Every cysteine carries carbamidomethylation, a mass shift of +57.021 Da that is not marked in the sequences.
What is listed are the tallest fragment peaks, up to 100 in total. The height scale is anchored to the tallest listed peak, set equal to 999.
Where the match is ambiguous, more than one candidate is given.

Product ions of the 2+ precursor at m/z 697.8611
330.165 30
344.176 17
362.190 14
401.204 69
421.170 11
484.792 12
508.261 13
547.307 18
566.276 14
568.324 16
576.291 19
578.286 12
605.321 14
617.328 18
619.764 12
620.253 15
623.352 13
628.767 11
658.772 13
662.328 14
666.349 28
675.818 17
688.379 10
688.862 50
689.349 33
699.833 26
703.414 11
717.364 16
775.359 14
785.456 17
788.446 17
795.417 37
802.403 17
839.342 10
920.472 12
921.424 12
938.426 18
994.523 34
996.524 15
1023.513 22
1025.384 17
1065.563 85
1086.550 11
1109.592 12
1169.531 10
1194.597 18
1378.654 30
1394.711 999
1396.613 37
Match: K(+72.02)EAAENSLVAYK
Match probability: 40%
Precursor neutral mass: 1393.708 Da
Annotated peaks: 994.523 y_9, 1065.563 y_10, 1194.597 y_11, 330.165 b_2, 401.204 b_3, 688.862 parent-H2O^2, 689.349 parent-NH3^2, 1394.711 parent

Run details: Sample species: Mus musculus. Experimental condition: material: kidney. Protease: trypsin. For these measurements the instrument was timsTOF Pro. Peaks come from MaxQuant's processed lists, in which most multiply charged fragments are given as 1+.